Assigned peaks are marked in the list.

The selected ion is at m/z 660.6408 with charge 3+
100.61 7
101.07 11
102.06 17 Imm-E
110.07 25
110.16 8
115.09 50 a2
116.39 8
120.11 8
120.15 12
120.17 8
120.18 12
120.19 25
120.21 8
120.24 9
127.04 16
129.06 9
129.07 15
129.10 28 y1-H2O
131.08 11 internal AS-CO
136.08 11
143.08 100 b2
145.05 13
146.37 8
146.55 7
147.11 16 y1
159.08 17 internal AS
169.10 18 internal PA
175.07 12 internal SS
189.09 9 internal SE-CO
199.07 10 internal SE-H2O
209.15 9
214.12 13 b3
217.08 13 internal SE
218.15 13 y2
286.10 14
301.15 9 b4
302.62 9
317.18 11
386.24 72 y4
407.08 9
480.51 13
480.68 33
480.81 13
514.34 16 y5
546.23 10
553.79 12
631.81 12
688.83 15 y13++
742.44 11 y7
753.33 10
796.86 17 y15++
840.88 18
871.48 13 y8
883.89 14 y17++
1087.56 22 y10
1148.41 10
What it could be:
#1 AAASSSEDSSSEEEVKPAAK (prob. 99%)
Modifications: none
Molecular formula: C79H130N22O37
Mass error: +1.9 ppm
Share of listed intensity explained: 56%
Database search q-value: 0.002
Source protein: Nopp140, isoform E (Nopp140, M9PFZ1)
Species: Drosophila melanogaster
Order not shown by the fragments: S6-E7, D8-S10, S11-E12, E14-V15, P17-A18

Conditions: Origin (species): Drosophila melanogaster. Proteolysis was carried out with trypsin. The mass spectrometer used was Q Exactive, with HCD as the fragmentation method.